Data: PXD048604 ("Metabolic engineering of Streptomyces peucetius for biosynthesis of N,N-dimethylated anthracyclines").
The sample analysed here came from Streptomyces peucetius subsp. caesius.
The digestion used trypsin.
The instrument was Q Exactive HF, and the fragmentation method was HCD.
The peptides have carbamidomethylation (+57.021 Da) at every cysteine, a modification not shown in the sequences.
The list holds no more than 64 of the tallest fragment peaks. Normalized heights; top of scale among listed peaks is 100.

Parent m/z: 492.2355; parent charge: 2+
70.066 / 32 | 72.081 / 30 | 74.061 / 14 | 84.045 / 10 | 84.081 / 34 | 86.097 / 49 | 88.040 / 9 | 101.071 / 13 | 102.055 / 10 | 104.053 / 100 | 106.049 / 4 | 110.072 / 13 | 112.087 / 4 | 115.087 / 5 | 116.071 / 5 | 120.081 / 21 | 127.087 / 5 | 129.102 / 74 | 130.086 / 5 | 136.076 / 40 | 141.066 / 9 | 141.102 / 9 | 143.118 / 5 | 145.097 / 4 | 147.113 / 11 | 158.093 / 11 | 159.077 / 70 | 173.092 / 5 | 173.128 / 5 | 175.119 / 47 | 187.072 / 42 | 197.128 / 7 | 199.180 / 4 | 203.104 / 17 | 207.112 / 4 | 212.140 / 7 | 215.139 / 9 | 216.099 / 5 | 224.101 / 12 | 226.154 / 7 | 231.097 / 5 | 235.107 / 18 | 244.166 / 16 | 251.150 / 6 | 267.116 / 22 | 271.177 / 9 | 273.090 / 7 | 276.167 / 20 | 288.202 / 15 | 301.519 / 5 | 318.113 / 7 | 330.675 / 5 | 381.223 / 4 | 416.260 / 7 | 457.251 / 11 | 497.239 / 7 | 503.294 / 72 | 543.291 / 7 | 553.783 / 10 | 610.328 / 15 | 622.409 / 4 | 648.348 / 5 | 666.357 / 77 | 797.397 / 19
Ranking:
#1 DAMYSQLR (99%)
Elemental formula: C41H66N12O14S
Theoretical neutral mass: 982.4542 Da
Matched intensity: 54%
Cleavages seen: 6 of 7
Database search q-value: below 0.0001
Observed mass: 982.456 Da
Peak assignments: 175.119 (y1 +R), 288.202 (y2 +L), 416.260 (y3 +Q), 503.294 (y4 +S), 666.357 (y5 +Y), 797.397 (y6 +M), 187.072 (b2 +DA), 318.113 (b3 +M), 158.093 (y1-NH3), 271.177 (y2-NH3), 648.348 (y5-H2O), 88.040 (a1), 159.077 (a2), 216.099 (int. SQ), 84.045 (immonium Q-NH3), 86.097 (immonium L/I), 101.071 (immonium Q), 104.053 (immonium M), 112.087 (immonium R-NH3), 136.076 (immonium Y)